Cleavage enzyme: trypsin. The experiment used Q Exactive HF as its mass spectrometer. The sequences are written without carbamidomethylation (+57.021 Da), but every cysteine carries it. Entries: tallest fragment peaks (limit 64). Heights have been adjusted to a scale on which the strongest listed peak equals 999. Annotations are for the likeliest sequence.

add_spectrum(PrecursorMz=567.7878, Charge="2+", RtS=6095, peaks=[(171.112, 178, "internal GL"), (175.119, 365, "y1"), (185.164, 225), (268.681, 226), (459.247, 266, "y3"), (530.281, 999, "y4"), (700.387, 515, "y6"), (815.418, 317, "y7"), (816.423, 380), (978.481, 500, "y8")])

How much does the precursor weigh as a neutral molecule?
Mass (neutral) 1133.561 Da, computed as (m/z − 1.00728) × 2.

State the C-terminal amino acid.
Arginine [R].

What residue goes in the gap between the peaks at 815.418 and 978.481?
Taking the difference yields 163.063, in agreement with tyrosine (Y), residue mass 163.063.

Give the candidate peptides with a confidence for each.
GVYDGLAFHR - confident

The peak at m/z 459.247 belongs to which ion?
m/z 459.247 is assigned as y3, that is, the last 3 residues (FHR), charge 1+.

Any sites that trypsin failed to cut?
None were missed.